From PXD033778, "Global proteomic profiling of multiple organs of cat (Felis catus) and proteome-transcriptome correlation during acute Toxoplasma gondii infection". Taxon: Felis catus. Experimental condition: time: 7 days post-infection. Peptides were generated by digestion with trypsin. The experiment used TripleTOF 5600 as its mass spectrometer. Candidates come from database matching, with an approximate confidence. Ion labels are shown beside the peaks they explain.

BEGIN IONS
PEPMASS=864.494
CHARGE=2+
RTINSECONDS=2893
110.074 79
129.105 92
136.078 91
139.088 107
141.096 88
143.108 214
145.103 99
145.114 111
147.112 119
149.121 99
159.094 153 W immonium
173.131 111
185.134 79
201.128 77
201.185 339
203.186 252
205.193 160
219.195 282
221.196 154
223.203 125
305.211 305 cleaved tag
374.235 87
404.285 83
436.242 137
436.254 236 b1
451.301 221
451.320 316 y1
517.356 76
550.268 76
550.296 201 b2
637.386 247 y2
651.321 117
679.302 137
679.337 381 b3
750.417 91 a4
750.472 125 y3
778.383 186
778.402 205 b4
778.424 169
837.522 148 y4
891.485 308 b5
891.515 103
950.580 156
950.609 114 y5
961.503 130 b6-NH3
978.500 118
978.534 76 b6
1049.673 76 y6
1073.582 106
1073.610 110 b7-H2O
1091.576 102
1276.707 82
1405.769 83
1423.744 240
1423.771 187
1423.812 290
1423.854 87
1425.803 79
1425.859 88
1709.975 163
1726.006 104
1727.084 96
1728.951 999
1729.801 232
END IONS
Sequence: [iTRAQ8plex]-MNEVISLWK[iTRAQ8plex] (0.99)
Modifications: an iTRAQ 8-plex tag on the N-terminus and an iTRAQ 8-plex tag on K9
Chemical formula: C65[13C]14H130N18[15N]2O20S
Explained intensity: 31%
Protein's organism: Felis catus
Observed mass: 1726.973 Da